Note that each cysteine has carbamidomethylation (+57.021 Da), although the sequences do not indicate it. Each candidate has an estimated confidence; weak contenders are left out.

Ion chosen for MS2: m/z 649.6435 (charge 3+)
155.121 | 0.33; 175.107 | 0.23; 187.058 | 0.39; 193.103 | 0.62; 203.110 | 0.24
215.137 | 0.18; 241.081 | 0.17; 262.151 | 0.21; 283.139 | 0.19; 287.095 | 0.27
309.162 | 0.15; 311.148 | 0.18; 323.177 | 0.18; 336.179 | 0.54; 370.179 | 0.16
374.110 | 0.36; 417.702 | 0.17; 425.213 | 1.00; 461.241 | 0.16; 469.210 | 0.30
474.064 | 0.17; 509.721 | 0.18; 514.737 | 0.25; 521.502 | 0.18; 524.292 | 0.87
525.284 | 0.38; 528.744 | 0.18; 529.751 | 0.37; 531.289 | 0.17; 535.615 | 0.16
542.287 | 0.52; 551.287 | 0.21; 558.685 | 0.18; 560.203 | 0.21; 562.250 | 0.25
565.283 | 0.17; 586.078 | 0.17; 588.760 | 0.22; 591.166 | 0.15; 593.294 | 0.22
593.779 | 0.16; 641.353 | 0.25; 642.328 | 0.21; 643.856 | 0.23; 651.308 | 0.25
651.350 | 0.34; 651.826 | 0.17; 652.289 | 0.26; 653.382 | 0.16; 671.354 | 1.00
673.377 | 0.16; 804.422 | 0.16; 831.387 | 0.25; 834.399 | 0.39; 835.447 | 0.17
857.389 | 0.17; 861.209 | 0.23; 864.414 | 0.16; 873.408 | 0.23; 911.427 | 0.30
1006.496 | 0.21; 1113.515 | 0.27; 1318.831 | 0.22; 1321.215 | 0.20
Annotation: 175.107 = a2, 262.151 = y2, 336.179 = y5(2+), 425.213 = y3, 469.210 = internal GTYF, 524.292 = y4, 588.760 = y10-H2O(2+), 671.354 = y5, 834.399 = y6, 864.414 = y15-NH3(2+), 1113.515 = b11
Rank 1: TTPPQLDSDGTYFVYSR
ID confidence: probable
Runners-up: none
Matched intensity: 30%
Measured neutral mass: 1945.909 Da

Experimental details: Proteins were digested with trypsin.